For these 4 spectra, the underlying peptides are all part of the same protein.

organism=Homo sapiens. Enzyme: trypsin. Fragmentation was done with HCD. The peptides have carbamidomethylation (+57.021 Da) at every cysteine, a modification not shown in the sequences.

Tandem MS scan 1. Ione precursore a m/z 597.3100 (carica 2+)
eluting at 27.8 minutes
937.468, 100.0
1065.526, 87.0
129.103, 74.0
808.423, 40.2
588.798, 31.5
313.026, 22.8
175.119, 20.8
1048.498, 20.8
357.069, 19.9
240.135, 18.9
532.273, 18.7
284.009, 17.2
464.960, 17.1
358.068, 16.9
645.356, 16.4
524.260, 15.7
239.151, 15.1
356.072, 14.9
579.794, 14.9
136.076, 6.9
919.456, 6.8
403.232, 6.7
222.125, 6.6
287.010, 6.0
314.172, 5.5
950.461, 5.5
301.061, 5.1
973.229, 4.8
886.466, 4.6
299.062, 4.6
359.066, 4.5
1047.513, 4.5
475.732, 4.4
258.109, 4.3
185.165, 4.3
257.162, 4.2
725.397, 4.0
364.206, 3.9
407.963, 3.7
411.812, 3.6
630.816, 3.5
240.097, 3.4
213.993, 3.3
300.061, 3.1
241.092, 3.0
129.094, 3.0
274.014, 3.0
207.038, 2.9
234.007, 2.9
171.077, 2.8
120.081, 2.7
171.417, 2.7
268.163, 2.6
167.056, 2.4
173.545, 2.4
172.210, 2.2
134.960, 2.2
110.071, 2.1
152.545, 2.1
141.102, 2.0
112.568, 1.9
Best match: KQEYLEVQ(deam)R
ID confidence: 0.90
Peak labels:
| m/z | ion |
|---|---|
| 175.119 | y1 |
| 403.232 | y3 |
| 532.273 | y4 |
| 645.356 | y5 |
| 808.423 | y6 |
| 937.468 | y7 |
| 1065.526 | y8 |
| 257.162 | b2 |
| 919.456 | y7-H2O |
| 1047.513 | y8-H2O |
| 1048.498 | y8-NH3 |
| 524.260 | y8-H2O^2 |
| 239.151 | b2-H2O |
| 240.135 | b2-NH3 |
| 588.798 | precursor-NH3^2 |
| 240.097 | internal QE-H2O |
| 258.109 | internal QE |
| 136.076 | Imm-Y |

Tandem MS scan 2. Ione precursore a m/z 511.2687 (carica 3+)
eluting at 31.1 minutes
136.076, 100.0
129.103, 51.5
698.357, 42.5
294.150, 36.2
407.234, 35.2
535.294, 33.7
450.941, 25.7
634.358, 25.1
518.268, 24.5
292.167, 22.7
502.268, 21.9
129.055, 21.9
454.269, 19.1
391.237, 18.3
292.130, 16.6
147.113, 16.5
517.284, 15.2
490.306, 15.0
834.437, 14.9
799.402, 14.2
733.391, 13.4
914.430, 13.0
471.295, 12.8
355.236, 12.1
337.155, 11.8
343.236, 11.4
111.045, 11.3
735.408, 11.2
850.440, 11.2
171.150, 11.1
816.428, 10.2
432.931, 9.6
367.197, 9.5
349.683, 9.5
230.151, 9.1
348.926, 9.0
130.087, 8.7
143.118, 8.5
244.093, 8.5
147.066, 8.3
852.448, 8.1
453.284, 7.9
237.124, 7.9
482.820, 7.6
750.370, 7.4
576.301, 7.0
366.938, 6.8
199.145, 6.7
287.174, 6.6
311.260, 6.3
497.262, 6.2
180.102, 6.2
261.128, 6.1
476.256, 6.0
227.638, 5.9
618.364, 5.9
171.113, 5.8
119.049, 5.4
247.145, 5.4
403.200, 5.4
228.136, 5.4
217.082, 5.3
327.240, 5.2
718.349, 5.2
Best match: YKVVQDTYQIM(ox)K
ID confidence: 0.99
Peak labels:
| m/z | ion |
|---|---|
| 147.113 | y1 |
| 294.150 | y2 |
| 407.234 | y3 |
| 535.294 | y4 |
| 698.357 | y5 |
| 349.683 | y5^2 |
| 799.402 | y6 |
| 914.430 | y7 |
| 292.167 | b2 |
| 391.237 | b3 |
| 490.306 | b4 |
| 618.364 | b5 |
| 733.391 | b6 |
| 367.197 | b6^2 |
| 834.437 | b7 |
| 129.103 | y1-H2O |
| 130.087 | y1-NH3 |
| 230.151 | y2-CH4SO |
| 343.236 | y3-CH4SO |
| 471.295 | y4-CH4SO |
| 517.284 | y4-H2O |
| 518.268 | y4-NH3 |
| 634.358 | y5-CH4SO |
| 735.408 | y6-CH4SO |
| 850.440 | y7-CH4SO |
| 816.428 | b7-H2O |
| 171.150 | internal VV-CO |
| 199.145 | internal VV |
| 217.082 | internal DT |
| 228.136 | internal VQ |
| 244.093 | internal QD |
| 261.128 | internal IM(ox) |
| 292.130 | internal YQ |
| 327.240 | internal KVV |
| 136.076 | Imm-Y |

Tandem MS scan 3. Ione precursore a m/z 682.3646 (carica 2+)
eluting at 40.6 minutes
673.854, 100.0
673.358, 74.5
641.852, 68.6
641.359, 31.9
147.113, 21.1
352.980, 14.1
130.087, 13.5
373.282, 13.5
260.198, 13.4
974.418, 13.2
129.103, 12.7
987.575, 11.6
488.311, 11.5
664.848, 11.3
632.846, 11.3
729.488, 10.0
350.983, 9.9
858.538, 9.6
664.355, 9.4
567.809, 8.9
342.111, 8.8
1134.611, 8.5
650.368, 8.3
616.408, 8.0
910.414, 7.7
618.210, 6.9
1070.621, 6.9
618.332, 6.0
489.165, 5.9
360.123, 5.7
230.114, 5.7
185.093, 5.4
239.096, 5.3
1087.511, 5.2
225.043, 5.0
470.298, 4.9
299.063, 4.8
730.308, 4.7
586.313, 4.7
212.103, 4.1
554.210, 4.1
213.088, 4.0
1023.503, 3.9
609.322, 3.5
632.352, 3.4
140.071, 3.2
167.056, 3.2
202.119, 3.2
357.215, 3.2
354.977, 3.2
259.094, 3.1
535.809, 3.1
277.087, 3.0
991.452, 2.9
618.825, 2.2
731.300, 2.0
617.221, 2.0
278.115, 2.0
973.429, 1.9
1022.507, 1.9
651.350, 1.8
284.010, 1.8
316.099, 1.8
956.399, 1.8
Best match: QTM(ox)EELKDLLK
ID confidence: 0.99
Peak labels:
| m/z | ion |
|---|---|
| 147.113 | y1 |
| 260.198 | y2 |
| 373.282 | y3 |
| 488.311 | y4 |
| 616.408 | y5 |
| 729.488 | y6 |
| 858.538 | y7 |
| 987.575 | y8 |
| 1134.611 | y9 |
| 567.809 | y9^2 |
| 618.332 | y10^2 |
| 230.114 | b2 |
| 991.452 | b8 |
| 129.103 | y1-H2O |
| 130.087 | y1-NH3 |
| 470.298 | y4-H2O |
| 535.809 | y9-CH4SO^2 |
| 609.322 | y10-H2O^2 |
| 212.103 | b2-H2O |
| 213.088 | b2-NH3 |
| 360.123 | b3-NH3 |
| 489.165 | b4-NH3 |
| 617.221 | b5-H2O |
| 618.210 | b5-NH3 |
| 730.308 | b6-H2O |
| 731.300 | b6-NH3 |
| 973.429 | b8-H2O |
| 974.418 | b8-NH3 |
| 1087.511 | b9-NH3 |
| 202.119 | a2 |
| 650.368 | precursor-CH4SO^2 |
| 673.358 | precursor-H2O^2 |
| 673.854 | precursor-NH3^2 |
| 259.094 | internal EE |
| 277.087 | internal M(ox)E |
| 357.215 | internal LKD |

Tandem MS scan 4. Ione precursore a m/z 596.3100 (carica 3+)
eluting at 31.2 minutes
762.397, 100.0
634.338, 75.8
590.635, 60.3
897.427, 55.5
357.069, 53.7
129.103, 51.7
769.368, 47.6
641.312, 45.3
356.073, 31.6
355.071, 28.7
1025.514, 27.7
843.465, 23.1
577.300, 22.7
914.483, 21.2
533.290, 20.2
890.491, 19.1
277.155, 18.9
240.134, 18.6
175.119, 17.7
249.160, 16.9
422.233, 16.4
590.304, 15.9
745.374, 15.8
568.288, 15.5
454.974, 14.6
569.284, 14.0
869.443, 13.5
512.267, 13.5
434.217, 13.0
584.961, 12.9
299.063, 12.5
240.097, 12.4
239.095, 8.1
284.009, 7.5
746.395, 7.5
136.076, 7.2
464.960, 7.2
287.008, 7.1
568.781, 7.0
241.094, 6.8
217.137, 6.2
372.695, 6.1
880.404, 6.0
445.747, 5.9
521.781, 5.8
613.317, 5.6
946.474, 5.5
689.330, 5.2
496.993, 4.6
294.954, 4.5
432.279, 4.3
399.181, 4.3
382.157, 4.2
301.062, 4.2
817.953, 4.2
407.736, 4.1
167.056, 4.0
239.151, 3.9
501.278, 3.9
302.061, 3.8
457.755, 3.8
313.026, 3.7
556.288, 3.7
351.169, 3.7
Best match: (pyro)-QMRLEQQKQTVQMR
ID confidence: 0.99
Peak labels:
| m/z | ion |
|---|---|
| 175.119 | y1 |
| 434.217 | y3 |
| 533.290 | y4 |
| 634.338 | y5 |
| 762.397 | y6 |
| 890.491 | y7 |
| 445.747 | y7^2 |
| 399.181 | b3 |
| 512.267 | b4 |
| 641.312 | b5 |
| 769.368 | b6 |
| 897.427 | b7 |
| 1025.514 | b8 |
| 577.300 | b9^2 |
| 745.374 | y6-NH3 |
| 372.695 | y6-H2O^2 |
| 382.157 | b3-NH3 |
| 880.404 | b7-NH3 |
| 568.288 | b9-H2O^2 |
| 568.781 | b9-NH3^2 |
| 613.317 | a5 |
| 590.304 | precursor-H2O^3 |
| 590.635 | precursor-NH3^3 |

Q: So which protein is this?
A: Hepatocyte growth factor-regulated tyrosine kinase substrate (HGS, O14964).

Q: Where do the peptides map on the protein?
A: QTMEELKDLLK (87-97), YKVVQDTYQIMK (125-136), KQEYLEVQR (521-529), QMRLEQQKQTVQMR (544-557).

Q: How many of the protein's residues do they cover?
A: The covered part amounts to 46 of 777 residues (6%).